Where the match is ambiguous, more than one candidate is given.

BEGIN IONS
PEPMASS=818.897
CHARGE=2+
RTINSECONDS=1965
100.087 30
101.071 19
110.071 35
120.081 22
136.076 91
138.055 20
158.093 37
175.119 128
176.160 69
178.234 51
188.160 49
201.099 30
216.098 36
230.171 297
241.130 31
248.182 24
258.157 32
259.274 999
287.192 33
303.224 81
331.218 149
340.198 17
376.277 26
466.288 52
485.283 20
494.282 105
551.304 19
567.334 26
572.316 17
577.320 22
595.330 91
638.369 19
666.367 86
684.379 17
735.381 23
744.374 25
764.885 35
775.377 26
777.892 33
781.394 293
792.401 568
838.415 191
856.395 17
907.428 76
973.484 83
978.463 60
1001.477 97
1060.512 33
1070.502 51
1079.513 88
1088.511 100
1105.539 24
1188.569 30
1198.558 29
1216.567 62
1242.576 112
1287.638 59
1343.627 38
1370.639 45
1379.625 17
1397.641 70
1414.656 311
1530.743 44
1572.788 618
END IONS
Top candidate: (+229.16)-TYTADGYSQVM(+15.99)R - 99%
Modified residues: a TMT 6/10/11-plex tag on the N-terminus and oxidation on M11
Monoisotopic mass: 1635.7766 Da
Share of listed intensity explained: 53%
Bond coverage: 10 of 11
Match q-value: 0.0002
Species: Bacillus subtilis
Neutral mass: 1635.779 Da
Order not shown by the fragments: V10-M11
Peak assignments:
mz,ion
792.401,y7-CH4SO
230.171,tag ion
781.394,b5
838.415,b6
331.218,b1
175.119,y1
1242.576,y11-CH4SO
494.282,b2
1088.511,b8
1001.477,b7
136.076,immonium Y
595.330,b3
1079.513,y10-CH4SO
666.367,b4
973.484,a7
303.224,a1
907.428,y8-CH4SO
1216.567,b9
978.463,y9-CH4SO
466.288,a2
1070.502,b8-H2O
158.093,y1-NH3
1060.512,a8
258.157,y2-CH4SO
1188.569,a9
1198.558,b9-H2O
567.334,a3
735.381,y6-CH4SO
577.320,b3-H2O
485.283,y4-CH4SO
101.071,immonium Q
638.369,a4
572.316,y5-CH4SO
856.395,y7

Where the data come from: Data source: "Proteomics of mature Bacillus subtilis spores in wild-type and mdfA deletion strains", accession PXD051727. organism=Bacillus subtilis PY79. Sample details: strain: PY79; material: mature spores; extract: high pH reversed-phase peptide fraction; fraction: 2. Protease used: trypsin. Measured on Orbitrap Fusion.